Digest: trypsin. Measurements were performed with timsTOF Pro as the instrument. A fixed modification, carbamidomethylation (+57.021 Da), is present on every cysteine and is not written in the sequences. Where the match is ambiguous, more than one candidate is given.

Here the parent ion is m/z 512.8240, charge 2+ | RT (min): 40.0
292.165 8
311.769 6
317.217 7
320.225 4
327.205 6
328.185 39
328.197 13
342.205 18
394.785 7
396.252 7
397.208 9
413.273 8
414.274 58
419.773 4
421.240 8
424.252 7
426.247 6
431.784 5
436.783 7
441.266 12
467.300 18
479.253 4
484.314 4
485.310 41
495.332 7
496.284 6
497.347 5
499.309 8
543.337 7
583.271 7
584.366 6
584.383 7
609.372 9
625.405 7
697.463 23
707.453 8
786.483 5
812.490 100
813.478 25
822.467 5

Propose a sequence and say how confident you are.
* VIDLVAPLGK [99%]

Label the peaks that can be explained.
y8 at 812.49; y4 at 414.27; y5 at 485.31; b3 at 328.19; y7 at 697.46; IDL internal at 342.21; b4 at 441.27; a4 at 413.27; y3 at 317.22; y6 at 584.38

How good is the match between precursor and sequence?
Computed m/z 512.8237, giving +0.6 ppm error.

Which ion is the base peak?
The ion at m/z 812.490 is y8, corresponding to the last 8 residues (DLVAPLGK), charge 1+.

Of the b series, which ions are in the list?
b3 and b4.

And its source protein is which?
Transcription termination factor Rho (rho, Q57AJ4), residues 164 to 173.